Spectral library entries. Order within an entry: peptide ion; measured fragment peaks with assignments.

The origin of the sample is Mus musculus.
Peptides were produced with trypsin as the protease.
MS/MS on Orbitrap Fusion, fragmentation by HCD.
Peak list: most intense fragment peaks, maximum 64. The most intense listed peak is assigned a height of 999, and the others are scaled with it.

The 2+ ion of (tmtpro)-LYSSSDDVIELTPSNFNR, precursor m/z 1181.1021
m/z 100.647 (28)
m/z 106.402 (34)
m/z 107.690 (29)
m/z 109.426 (36)
m/z 114.182 (33)
m/z 120.081 (44) = F immonium
m/z 136.839 (39)
m/z 143.888 (40)
m/z 143.894 (42)
m/z 152.933 (38)
m/z 153.849 (42)
m/z 170.838 (45)
m/z 173.498 (999)
m/z 175.119 (97) = y1
m/z 230.170 (105)
m/z 242.178 (47)
m/z 305.216 (143) = tag ion
m/z 317.530 (55)
m/z 334.460 (47)
m/z 338.155 (46)
m/z 390.306 (213) = a1
m/z 418.300 (510) = b1
m/z 433.445 (53)
m/z 462.022 (54)
m/z 476.891 (55)
m/z 476.937 (69)
m/z 476.977 (62)
m/z 490.387 (56)
m/z 528.098 (56)
m/z 581.364 (179) = b2
m/z 642.390 (60)
m/z 668.395 (100) = b3
m/z 717.337 (70) = y6-NH3
m/z 734.358 (369) = y6
m/z 835.409 (121) = y7
m/z 948.492 (151) = y8
m/z 957.488 (87) = b6
m/z 1072.516 (186) = b7
m/z 1078.532 (88)
m/z 1171.582 (79) = b8
m/z 1172.587 (282) = parent-NH3^2
m/z 1284.669 (74) = b9
m/z 1289.683 (136) = y11
m/z 1290.682 (138) = y11 13C
m/z 1404.718 (68) = y12
m/z 1405.708 (106)
m/z 1413.715 (65) = b10
m/z 1414.698 (67)
m/z 1719.371 (68)
m/z 1849.005 (69)
m/z 1944.911 (99)
Certainty: 0.99

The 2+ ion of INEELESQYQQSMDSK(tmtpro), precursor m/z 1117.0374
m/z 101.071 (107) = Q immonium
m/z 104.169 (64)
m/z 111.202 (76)
m/z 119.803 (73)
m/z 138.055 (270)
m/z 144.675 (85)
m/z 149.422 (113)
m/z 149.511 (81)
m/z 149.521 (142)
m/z 149.530 (181)
m/z 149.540 (186)
m/z 149.549 (437)
m/z 149.558 (727)
m/z 149.569 (839)
m/z 149.579 (465)
m/z 149.588 (270)
m/z 149.597 (144)
m/z 149.606 (126)
m/z 149.616 (92)
m/z 173.496 (200)
m/z 173.503 (121)
m/z 208.597 (107)
m/z 215.598 (118)
m/z 216.098 (251) = int SQ
m/z 225.124 (143) = int EL-H2O
m/z 228.135 (225) = b2
m/z 243.134 (156) = int EL
m/z 244.093 (403) = int NE
m/z 259.093 (204) = int EE
m/z 354.167 (159) = int EEL-H2O
m/z 357.177 (217) = b3
m/z 369.097 (108)
m/z 372.179 (166) = int EEL
m/z 373.136 (582) = int NEE
m/z 424.757 (112)
m/z 441.197 (163)
m/z 451.323 (462) = y1
m/z 454.578 (127)
m/z 465.792 (122)
m/z 469.194 (186) = b4-NH3
m/z 486.221 (630) = b4
m/z 538.354 (813) = y2
m/z 597.554 (112)
m/z 653.381 (478) = y3
m/z 721.500 (113)
m/z 774.731 (179)
m/z 784.421 (376) = y4
m/z 871.453 (999) = y5
m/z 931.541 (122)
m/z 981.499 (249) = y6-H2O
m/z 982.491 (281) = y6-NH3
m/z 999.513 (286) = y6
m/z 1110.545 (189) = y7-NH3
m/z 1127.578 (185) = y7
m/z 1290.635 (503) = y8
m/z 1418.695 (171) = y9
m/z 1505.731 (179) = y10
m/z 1581.283 (213)
m/z 1849.182 (138)
m/z 1947.344 (174)
Certainty: 0.99